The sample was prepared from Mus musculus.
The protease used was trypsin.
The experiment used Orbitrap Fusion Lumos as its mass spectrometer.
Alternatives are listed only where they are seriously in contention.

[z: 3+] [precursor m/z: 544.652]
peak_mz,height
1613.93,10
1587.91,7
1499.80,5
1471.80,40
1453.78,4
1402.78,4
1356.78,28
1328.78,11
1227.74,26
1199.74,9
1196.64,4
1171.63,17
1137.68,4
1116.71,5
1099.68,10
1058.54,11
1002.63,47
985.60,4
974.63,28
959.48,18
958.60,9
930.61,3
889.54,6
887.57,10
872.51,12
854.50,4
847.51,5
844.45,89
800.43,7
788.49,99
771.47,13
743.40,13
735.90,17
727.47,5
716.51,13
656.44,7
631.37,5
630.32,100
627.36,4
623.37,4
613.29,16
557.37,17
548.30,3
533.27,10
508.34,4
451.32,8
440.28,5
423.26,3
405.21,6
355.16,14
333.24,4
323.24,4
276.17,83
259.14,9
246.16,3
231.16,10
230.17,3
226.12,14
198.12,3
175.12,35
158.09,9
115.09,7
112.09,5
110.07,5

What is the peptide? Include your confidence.
#1 [TMTpro]-RLVDTLPQETR 99%

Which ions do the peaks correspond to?
  112.09 imm(R-NH3)
  158.09 y(1)-NH3
  175.12 y(1)
  198.12 internal PQ-CO
  226.12 internal PQ
  231.16 b(1)++
  259.14 y(2)-NH3
  276.17 y(2)
  355.16 internal PQE
  405.21 y(3)
  533.27 y(4)
  557.37 b(2)-NH3
  613.29 y(5)-NH3
  630.32 y(5)
  656.44 b(3)-NH3
  743.40 y(6)
  771.47 b(4)-NH3
  788.49 b(4)
  844.45 y(7)
  872.51 b(5)-NH3
  889.54 b(5)
  959.48 y(8)
  974.63 a(6)
  985.60 b(6)-NH3
  1002.63 b(6)
  1058.54 y(9)
  1099.68 b(7)
  1171.63 y(10)
  1199.74 a(8)
  1227.74 b(8)
  1328.78 a(9)
  1356.78 b(9)

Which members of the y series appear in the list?
y1, y2, y3, y4, y5, y6, y7, y8, y9 and y10.

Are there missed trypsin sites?
The chain stayed uncut after R1, which makes 1.